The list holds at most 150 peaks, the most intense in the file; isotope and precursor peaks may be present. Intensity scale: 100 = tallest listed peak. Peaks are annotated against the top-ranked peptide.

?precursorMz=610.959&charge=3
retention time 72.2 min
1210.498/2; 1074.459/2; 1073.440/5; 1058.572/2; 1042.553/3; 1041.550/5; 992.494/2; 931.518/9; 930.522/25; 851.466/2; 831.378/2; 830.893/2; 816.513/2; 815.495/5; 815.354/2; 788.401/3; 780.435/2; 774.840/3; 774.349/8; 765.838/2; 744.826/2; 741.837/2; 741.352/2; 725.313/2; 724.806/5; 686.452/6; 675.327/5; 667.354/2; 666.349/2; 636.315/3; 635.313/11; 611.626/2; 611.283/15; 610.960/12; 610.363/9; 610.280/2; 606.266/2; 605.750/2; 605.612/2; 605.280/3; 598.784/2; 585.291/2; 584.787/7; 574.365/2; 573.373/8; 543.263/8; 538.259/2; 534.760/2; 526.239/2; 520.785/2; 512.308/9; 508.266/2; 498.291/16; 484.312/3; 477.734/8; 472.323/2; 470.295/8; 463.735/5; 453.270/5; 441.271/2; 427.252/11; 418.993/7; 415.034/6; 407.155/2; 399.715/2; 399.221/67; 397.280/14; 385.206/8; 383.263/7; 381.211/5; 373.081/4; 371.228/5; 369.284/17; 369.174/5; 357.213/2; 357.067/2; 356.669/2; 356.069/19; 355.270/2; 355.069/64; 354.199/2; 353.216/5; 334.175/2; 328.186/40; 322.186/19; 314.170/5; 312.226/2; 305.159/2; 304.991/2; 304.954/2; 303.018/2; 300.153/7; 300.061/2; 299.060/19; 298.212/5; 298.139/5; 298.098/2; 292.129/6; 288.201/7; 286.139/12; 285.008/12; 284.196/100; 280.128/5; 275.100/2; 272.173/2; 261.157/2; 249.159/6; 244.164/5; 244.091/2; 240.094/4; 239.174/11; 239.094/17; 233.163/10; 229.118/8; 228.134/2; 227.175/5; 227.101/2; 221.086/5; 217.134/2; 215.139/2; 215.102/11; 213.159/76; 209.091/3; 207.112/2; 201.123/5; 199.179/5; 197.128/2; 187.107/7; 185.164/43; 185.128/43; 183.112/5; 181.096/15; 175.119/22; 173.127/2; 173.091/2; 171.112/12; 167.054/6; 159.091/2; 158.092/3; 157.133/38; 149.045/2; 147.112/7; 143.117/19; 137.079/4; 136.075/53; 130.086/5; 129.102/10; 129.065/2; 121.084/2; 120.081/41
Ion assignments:
175.119,y1
322.186,y2
538.259,y4
635.313,y5
724.806,y11++
774.349,y12++
171.112,b2
284.196,b3
383.263,b4
158.092,y1-NH3
305.159,y2-NH3
143.117,a2
355.270,a4
605.280,precursor-NH3+++
610.960,precursor+++
120.081,immonium F
136.075,immonium Y
121.084,immonium F isotope
137.079,immonium Y isotope
605.612,precursor-NH3+++ isotope
636.315,y5 isotope
725.313,y11++ isotope
Leading candidate: GLIVYQLENQPSEFR + a calcium ion in place of two protons (+37.947 Da) (site open)
Chance of being right: 30%
Runners-up: other [70%]
Neutral mass: 1829.855 Da

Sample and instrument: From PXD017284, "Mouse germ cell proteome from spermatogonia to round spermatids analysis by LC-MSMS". The sample comes from Mus musculus. Experimental condition: material: male germ cells; fraction: fraction 3. Enzyme: trypsin. Instrument: Q Exactive HF, HCD.